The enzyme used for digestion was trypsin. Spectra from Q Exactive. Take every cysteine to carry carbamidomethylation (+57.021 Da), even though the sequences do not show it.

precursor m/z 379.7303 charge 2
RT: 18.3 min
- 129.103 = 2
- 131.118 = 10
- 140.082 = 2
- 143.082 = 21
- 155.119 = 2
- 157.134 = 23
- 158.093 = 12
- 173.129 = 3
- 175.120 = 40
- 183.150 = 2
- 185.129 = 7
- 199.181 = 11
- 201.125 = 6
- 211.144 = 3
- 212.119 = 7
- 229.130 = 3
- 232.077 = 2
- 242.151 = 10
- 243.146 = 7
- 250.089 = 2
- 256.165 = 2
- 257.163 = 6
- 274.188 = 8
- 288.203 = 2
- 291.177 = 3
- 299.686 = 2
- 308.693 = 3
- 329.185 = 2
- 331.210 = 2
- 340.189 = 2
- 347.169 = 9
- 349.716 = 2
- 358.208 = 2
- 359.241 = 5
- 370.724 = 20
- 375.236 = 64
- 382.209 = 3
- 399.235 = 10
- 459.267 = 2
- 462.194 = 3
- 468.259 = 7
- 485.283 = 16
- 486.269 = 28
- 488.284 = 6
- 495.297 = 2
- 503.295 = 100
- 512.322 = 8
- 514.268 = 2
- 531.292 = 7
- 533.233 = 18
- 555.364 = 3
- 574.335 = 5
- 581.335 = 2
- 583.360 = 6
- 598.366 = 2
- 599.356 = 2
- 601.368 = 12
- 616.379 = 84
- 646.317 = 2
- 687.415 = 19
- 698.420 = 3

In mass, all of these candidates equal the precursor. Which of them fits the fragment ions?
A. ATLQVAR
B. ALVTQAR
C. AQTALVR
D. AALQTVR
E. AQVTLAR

Answer: D, AALQTVR.

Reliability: confident
Ion assignments: 143.082 -> b2 | 157.134 -> AL-CO internal | 158.093 -> y1-NH3 | 173.129 -> TV-CO internal | 175.120 -> y1 | 185.129 -> AL internal | 201.125 -> TV internal | 242.151 -> LQ internal | 243.146 -> y4-H2O^2+ | 256.165 -> b3 | 257.163 -> y2-NH3 | 274.188 -> y2 | 299.686 -> y5-H2O^2+ | 308.693 -> y5^2+ | 329.185 -> QTV internal | 358.208 -> y3-NH3 | 370.724 -> precursor-H2O^2+ | 375.236 -> y3 | 485.283 -> y4-H2O | 486.269 -> y4-NH3 | 503.295 -> y4 | 598.366 -> y5-H2O | 599.356 -> y5-NH3 | 616.379 -> y5 | 687.415 -> y6